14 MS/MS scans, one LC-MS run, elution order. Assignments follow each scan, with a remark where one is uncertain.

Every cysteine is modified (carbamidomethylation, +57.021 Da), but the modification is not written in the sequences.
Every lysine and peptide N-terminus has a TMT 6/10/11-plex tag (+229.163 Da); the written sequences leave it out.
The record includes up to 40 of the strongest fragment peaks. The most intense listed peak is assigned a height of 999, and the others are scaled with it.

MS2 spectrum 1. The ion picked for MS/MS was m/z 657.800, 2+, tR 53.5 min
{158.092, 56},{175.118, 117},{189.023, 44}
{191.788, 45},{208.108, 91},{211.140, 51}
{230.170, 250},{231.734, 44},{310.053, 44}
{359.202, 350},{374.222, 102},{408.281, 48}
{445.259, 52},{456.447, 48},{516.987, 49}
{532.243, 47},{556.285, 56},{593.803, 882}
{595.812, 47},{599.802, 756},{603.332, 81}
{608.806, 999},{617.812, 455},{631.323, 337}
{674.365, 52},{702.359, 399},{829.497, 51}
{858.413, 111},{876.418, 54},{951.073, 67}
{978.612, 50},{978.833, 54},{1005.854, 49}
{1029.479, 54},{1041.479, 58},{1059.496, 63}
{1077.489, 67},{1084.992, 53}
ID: GSAGEASS(+79.97)PSR (60%)
Precursor neutral mass: 1313.585 Da
Marked peaks:
- y1, 175.118
- y3, 359.202
- b2, 374.222
- b3, 445.259
- b5, 631.323
- b6, 702.359
- y1-NH3, 158.092
- b8-H3PO4, 858.413
- a5, 603.332
- a6, 674.365
- p-H3PO4^2, 608.806
- intact tag, 230.170

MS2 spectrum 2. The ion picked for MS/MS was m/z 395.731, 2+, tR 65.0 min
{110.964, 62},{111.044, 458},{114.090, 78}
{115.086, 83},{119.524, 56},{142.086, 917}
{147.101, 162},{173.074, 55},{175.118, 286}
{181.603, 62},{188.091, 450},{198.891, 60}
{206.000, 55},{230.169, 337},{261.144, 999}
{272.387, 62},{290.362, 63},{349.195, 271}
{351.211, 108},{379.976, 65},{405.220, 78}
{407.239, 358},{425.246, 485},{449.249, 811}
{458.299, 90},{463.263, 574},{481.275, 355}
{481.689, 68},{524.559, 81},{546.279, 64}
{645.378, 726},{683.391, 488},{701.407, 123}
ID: not identified
Precursor neutral mass: 789.447 Da

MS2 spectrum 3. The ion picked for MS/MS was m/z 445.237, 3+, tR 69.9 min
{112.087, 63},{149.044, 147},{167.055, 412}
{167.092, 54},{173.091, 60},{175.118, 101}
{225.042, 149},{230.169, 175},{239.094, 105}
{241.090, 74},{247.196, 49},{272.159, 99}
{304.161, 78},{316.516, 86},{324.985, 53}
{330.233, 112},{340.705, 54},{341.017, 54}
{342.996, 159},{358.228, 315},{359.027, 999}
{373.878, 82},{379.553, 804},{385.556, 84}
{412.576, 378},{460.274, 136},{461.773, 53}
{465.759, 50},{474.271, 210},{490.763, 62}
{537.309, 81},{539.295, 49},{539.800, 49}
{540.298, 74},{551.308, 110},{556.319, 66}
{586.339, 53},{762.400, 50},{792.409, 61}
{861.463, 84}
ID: QPS(+79.97)RQRPGV (50%)
Precursor neutral mass: 1332.689 Da
Marked peaks:
- y3, 272.159
- y5, 556.319
- b1, 358.228
- y5-NH3, 539.295
- b4-H3PO4^2, 340.705
- a1, 330.233
- p-H3PO4^3, 412.576
- imm(R-NH3), 112.087
- intact tag, 230.169

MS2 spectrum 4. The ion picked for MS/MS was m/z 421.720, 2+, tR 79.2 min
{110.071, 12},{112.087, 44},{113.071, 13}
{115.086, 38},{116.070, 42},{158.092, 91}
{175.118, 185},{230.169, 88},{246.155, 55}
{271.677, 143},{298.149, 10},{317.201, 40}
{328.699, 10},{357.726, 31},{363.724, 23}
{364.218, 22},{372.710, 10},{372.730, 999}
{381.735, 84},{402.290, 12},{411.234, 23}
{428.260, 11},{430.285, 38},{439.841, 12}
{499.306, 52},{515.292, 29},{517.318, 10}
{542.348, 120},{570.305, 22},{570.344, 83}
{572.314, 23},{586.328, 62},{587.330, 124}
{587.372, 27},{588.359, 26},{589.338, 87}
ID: no reliable match
Precursor neutral mass: 841.425 Da

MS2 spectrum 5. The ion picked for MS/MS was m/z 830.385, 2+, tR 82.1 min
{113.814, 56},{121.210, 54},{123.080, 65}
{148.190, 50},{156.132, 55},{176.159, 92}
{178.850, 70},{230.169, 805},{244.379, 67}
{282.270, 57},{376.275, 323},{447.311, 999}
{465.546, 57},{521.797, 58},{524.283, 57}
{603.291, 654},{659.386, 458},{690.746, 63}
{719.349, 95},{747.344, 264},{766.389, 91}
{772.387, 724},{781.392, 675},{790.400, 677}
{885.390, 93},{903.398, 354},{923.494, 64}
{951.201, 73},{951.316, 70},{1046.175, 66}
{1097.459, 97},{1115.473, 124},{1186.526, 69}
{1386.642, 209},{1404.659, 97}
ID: SGGGDGSSS(+79.97)PDAK (80%); SGGGDGSS(+79.97)SPDAK (10%)
From protein: tRNA ligase phosphodiesterase domain-containing protein (CHLRE_07g352800v5, A0A2K3DLH3); Location: 794-806; Precursor neutral mass: 1658.755 Da
Marked peaks (top candidate):
- y1, 376.275
- y2, 447.311
- y4, 659.386
- b5, 603.291
- b7, 747.344
- b9-H3PO4, 903.398
- b11-H3PO4, 1115.473
- a7, 719.349
- p-H3PO4^2, 781.392
- intact tag, 230.169

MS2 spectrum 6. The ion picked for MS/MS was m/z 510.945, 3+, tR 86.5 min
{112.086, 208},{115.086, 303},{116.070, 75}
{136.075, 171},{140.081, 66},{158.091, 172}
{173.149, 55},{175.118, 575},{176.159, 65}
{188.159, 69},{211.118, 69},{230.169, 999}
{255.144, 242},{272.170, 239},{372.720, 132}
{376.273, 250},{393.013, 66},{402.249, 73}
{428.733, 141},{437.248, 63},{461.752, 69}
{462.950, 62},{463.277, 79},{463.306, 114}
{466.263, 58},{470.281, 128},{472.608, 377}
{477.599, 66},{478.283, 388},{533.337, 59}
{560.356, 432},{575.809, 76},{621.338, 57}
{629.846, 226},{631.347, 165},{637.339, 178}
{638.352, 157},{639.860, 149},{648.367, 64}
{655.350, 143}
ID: FRDRS(+79.97)PSK (75%)
Precursor neutral mass: 1529.813 Da
Marked peaks:
- y1, 376.273
- y2, 463.306
- y3, 560.356
- b2, 533.337
- b3, 648.367
- y3-NH3^2, 272.170
- b3-NH3, 631.347
- b5-H3PO4^2, 437.248
- p-H3PO4^3, 478.283
- imm(R-NH3), 112.086
- intact tag, 230.169

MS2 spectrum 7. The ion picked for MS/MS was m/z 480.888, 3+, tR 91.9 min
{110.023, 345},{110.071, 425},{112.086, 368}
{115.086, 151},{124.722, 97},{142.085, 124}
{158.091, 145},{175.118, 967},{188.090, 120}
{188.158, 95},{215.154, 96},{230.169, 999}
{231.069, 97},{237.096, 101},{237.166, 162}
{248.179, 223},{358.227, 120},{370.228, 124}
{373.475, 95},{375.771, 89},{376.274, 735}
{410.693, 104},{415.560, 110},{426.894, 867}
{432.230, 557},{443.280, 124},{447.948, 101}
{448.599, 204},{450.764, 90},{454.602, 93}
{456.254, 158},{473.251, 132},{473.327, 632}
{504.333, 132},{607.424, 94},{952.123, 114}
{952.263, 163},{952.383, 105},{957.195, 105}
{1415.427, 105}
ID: none found
Precursor neutral mass: 1439.642 Da

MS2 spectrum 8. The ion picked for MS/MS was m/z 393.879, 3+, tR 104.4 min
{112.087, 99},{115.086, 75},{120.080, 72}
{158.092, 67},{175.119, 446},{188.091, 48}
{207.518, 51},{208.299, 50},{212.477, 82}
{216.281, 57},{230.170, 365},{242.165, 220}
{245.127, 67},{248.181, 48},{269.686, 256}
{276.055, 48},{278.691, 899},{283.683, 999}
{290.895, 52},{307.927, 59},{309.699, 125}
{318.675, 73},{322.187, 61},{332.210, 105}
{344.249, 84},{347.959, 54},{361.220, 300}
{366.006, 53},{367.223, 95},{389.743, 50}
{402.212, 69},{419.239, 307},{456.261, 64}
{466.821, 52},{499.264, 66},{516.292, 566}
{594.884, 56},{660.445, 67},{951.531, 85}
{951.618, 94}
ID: no reliable match
Precursor neutral mass: 1178.615 Da

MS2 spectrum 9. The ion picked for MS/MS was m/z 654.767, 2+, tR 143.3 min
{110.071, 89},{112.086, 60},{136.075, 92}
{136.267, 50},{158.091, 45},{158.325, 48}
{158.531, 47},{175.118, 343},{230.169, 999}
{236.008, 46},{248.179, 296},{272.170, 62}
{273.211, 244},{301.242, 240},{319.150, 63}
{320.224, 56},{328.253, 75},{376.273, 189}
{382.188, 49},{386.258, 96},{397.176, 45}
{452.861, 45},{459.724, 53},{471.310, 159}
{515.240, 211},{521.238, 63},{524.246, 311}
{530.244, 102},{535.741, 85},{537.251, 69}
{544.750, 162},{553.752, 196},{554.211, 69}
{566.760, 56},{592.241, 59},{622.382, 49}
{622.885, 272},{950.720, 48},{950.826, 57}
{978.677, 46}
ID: no reliable match
Precursor neutral mass: 1307.519 Da

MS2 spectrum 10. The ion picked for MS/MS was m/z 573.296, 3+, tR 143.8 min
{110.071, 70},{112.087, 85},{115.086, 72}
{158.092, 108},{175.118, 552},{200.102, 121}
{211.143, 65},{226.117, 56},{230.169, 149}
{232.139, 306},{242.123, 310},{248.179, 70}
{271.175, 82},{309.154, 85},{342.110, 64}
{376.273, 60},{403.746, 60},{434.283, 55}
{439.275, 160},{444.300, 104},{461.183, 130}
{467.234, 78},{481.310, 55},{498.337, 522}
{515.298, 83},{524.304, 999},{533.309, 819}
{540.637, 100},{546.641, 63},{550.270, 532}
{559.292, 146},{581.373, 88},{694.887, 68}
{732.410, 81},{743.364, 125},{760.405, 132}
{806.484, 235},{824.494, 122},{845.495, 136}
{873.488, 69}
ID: none found
Precursor neutral mass: 1716.866 Da

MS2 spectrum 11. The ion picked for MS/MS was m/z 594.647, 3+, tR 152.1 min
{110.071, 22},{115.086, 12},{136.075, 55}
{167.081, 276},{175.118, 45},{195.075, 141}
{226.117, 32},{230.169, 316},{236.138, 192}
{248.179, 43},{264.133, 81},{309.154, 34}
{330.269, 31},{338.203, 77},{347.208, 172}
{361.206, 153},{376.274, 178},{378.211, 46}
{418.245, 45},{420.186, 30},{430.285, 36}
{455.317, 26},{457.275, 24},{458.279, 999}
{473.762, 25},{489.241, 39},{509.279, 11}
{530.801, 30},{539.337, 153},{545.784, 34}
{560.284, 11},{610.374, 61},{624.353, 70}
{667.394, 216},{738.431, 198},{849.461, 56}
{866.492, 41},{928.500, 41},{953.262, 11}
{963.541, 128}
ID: unassigned
Precursor neutral mass: 1780.919 Da

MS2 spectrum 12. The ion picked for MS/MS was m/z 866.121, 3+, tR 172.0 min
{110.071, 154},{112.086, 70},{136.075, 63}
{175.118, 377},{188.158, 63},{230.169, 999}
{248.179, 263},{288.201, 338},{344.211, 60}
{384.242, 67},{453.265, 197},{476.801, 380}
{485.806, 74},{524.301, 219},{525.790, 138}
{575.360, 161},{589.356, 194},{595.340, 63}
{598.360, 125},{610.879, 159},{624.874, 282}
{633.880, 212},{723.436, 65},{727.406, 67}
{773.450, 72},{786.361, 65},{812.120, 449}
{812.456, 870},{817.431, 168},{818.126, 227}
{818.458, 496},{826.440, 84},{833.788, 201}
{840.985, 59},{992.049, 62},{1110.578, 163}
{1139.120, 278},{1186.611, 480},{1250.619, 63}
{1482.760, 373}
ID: no reliable match
Precursor neutral mass: 2595.341 Da

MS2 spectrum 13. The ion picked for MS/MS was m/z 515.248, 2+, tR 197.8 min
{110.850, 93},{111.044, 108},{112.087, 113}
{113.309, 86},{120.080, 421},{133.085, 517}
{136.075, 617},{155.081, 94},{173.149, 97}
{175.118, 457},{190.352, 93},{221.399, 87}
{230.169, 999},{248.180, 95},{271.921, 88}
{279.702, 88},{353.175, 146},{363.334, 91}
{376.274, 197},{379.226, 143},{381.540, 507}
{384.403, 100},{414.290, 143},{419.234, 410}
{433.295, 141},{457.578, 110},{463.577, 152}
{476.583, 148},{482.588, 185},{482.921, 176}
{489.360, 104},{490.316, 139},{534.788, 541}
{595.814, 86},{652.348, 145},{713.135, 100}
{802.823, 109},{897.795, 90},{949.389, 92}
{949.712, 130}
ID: no reliable match
Precursor neutral mass: 1028.481 Da

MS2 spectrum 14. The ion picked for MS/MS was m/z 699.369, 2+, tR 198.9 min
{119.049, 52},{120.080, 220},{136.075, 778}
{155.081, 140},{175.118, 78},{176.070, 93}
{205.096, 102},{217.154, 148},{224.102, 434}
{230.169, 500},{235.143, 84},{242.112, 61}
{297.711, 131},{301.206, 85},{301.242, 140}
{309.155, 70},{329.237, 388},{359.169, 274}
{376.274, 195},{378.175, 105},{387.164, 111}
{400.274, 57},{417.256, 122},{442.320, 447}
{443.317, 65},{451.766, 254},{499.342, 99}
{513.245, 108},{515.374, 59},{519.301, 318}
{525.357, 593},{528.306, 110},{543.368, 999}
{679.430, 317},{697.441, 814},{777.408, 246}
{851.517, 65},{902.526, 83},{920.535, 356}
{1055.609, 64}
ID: VLTPGPGS(+79.97)YVV (85%)
Calculated monoisotopic mass: 1396.7206 Da; From protein: Uncharacterized protein (CHLRE_12g517050v5, A8J6A9); Location: 300-310; Precursor neutral mass: 1396.723 Da
Marked peaks:
- y2, 217.154
- b1, 329.237
- b2, 442.320
- b3, 543.368
- b5, 697.441
- b7, 851.517
- b3-H2O, 525.357
- b5-H2O, 679.430
- b8-H3PO4, 920.535
- a1, 301.242
- a3, 515.374
- internal-PG, 155.081
- internal-PGPG, 309.155
- imm(Y), 136.075
- intact tag, 230.169

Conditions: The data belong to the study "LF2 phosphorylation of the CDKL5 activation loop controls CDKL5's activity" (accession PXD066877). Origin (species): Chlamydomonas reinhardtii. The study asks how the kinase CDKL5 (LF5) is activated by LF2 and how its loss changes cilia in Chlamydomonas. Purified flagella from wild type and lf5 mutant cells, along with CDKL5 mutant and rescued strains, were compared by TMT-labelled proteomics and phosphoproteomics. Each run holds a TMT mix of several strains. Sample conditions: method: TMT 6-plex, Q Exactive Plus. Protein digestion was performed with trypsin. MS/MS fragmentation: HCD.